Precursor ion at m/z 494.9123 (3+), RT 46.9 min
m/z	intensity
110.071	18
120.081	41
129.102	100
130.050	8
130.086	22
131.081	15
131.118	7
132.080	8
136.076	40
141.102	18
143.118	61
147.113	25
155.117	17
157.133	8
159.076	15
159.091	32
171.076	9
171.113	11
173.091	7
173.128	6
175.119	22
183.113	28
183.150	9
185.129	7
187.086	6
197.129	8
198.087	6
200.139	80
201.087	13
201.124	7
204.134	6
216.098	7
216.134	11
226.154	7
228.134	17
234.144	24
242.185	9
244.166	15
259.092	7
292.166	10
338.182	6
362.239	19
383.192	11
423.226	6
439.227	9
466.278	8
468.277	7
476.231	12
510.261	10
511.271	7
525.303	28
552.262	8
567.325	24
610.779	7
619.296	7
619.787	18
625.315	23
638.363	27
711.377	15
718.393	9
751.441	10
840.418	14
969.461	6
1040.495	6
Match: NLQSAEEWYKSK
Match probability: 0.99
Runners-up: none found
PTMs: none; Molecular formula: C66H99N17O22; Calculated monoisotopic mass: 1481.7151 Da; Mass error: +0.0 ppm; Bonds covered: 9 of 11; Taxon: Mus musculus; Observed mass: 1481.715 Da; Order taken from the database: N1-L2, Q3-S4
Interpreted peaks:
y(1)-H2O	129.102
a(2)	200.139
imm. Y	136.076
imm. W	159.091
y(4)	525.303
y(1)	147.113
y(2)	234.144
y(1)-NH3	130.086
y(3)	362.239
y(10)-NH3++	619.787
b(2)	228.134
y(5)	711.377
y(6)	840.418
y(7)-H2O++	476.231
y(2)-H2O	216.134
y(10)-H2O++	619.296
y(8)	1040.495
y(7)	969.461
b(3)-H2O	338.182

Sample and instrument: The sample was sourced from Mus musculus. The study identifies proteins that interact with the m6A reader Ythdf2 in newborn (P0) mouse forebrain, and asks how m6A loss changes these interactions. Forebrain lysates from Mettl14 Nestin-Cre conditional knockout and wild-type mice were immunoprecipitated with an anti-Ythdf2 antibody or with control IgG, and the bound proteins were analysed by LC-MS/MS. Conditions of this sample: strain: C57BL/6; material: forebrain; time: postnatal day 0; genotype: wild type; treatment: Ythdf2 antibody pull-down; extract: co-immunoprecipitation, in-gel digest. Proteins were proteolysed with trypsin. Mass spectrometer: Q Exactive Plus. Fragmentation method: HCD.